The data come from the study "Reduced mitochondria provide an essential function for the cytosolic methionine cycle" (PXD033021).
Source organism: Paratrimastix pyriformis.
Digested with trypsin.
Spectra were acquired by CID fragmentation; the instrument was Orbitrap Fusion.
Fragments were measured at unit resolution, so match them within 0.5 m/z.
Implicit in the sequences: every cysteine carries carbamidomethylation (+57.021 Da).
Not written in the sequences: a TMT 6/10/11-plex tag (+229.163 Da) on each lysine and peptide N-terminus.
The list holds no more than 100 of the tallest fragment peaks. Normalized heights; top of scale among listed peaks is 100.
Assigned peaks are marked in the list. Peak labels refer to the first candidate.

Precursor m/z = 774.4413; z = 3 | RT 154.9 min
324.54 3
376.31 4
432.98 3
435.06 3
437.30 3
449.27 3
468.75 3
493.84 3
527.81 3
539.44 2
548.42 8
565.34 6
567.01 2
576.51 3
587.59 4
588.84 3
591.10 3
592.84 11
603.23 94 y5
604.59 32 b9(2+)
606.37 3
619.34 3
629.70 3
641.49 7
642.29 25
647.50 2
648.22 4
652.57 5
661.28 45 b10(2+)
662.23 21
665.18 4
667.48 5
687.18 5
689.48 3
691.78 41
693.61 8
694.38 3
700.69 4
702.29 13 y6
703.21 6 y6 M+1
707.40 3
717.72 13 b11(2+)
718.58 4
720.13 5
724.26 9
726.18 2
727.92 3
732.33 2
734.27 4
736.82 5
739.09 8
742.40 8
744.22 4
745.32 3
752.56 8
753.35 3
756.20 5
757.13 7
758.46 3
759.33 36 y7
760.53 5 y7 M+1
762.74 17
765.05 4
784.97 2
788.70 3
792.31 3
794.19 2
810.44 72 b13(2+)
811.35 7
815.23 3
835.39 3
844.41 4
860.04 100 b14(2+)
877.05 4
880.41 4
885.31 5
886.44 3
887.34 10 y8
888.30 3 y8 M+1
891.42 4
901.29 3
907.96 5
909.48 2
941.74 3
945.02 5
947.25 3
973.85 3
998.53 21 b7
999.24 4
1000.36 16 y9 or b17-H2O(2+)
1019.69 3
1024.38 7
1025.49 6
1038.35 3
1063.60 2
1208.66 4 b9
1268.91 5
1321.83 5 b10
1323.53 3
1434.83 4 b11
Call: AIENVELPLILQGVPMAER, confident
Chemical formula: C101[13C]4H178N25[15N]O30S
Theoretical neutral mass: 2320.3027 Da
Precursor mass error: -0.3 ppm
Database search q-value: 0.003
Source protein: ABC transporter H family member 2 (PAPYR_7262, A0ABQ8UHH4)
Location: 145-163
Termini: one end was not made by the enzyme
Stretches of unproven order: A1-L7, P8-L9, P15-R19